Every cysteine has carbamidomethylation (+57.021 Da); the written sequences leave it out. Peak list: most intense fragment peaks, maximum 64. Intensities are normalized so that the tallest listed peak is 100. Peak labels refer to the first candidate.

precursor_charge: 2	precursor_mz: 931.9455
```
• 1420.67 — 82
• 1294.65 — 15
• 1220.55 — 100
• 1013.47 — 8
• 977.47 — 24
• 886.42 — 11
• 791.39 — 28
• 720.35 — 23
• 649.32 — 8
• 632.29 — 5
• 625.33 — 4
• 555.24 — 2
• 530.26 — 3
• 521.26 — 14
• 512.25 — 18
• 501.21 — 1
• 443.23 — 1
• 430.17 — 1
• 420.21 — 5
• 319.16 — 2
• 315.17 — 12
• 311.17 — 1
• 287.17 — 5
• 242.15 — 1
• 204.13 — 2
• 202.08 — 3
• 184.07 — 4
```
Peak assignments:
m/z 204.13: y2 +GK
m/z 319.16: y3 +D
m/z 420.21: y4 +T
m/z 521.26: y5 +T
m/z 649.32: y6 +Q
m/z 720.35: y7 +A
m/z 791.39: y8 +A
m/z 977.47: y9 +W
m/z 1220.55: y11 +NE
m/z 1420.67: y13 +SI
m/z 202.08: b2 +(+43.01)-SA
m/z 315.17: b3 +L
m/z 443.23: b4 +Q
m/z 530.26: b5 +S
m/z 886.42: b8 +INE
m/z 632.29: y6-NH3
m/z 184.07: b2-H2O
m/z 512.25: b5-H2O
m/z 625.33: b6-H2O
m/z 287.17: a3
m/z 242.15: internal-LQ
m/z 430.17: internal-NEW
Suggested sequence: (+43.01)-SALQSINEWAAQTTDGK
Confidence: 85%
Modifications: carbamylation on the N-terminus
Theoretical neutral mass: 1861.8806 Da
Explained intensity: 93%
Cleavages seen: 13 of 16
Protein match: Serpin H1 (SERPINH1, P50454)
Taxon: Homo sapiens
Observed mass: 1861.876 Da
Order not shown by the fragments: S1-A2, N7-E8, G16-K17

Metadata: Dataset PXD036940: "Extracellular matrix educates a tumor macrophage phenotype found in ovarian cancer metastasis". In terms of species, the sample is from Homo sapiens. The sample: clinical group: ovarian cancer metastasis; extract: ECM enrichment, urea solubilization, trypsin digest. Protease used: trypsin. MS/MS acquired on Q Exactive.